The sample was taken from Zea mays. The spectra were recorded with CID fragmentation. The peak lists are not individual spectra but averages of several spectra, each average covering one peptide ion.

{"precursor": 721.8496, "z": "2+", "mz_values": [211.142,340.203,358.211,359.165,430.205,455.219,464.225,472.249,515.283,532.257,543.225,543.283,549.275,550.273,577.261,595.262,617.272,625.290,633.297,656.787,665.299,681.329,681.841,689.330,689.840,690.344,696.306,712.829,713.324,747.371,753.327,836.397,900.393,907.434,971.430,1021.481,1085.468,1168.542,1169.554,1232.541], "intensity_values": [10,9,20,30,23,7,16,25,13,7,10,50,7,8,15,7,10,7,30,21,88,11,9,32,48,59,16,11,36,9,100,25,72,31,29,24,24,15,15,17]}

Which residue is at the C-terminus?
Arginine (R)

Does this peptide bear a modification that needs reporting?
Reportable modification: yes; oxidation on M11.

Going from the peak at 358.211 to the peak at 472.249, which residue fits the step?
The gap comes to 114.038. The residue that fits is asparagine (N), residue mass 114.043.

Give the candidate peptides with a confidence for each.
LPFNAFGTMAM(ox)AR, 0.95; else LPFNAFGTM(ox)AMAR, 0.05
Too few site-determining ions to place the modification firmly.

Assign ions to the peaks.
753.327 (y7), 665.299 (y12^2), 900.393 (y8), 690.344 (prec-CH4SO^2 M+1), 543.283 (b5), 689.840 (prec-CH4SO^2), 713.324 (prec-NH3^2), 689.330 (y7-CH4SO), 907.434 (y9-CH4SO), 359.165 (PFN internal), 633.297 (y12-CH4SO^2), 971.430 (y9), 836.397 (y8-CH4SO), 472.249 (b4), 1085.468 (y10), 1021.481 (y10-CH4SO), 430.205 (PFNA internal), 656.787 (y12-NH3^2), 358.211 (b3), 1232.541 (y11), 696.306 (y6), 464.225 (y4), 1169.554 (y11-CH4SO M+1), 1168.542 (y11-CH4SO), 577.261 (PFNAF internal), 515.283 (a5), 712.829 (prec-H2O^2), 211.142 (b2), 747.371 (b7), 595.262 (y5), 455.219 (b4-NH3)

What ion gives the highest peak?
It is y7 at m/z 753.327: the last 7 residues (GTMAMAR), charge 1+.

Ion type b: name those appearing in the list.
b2, b3, b4, b5 and b7.

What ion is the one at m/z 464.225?
The ion y4 accounts for m/z 464.225: the last 4 residues (AMAR), charge 1+.

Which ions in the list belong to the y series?
y4, y5, y6, y7, y8, y9, y10, y11 and y12.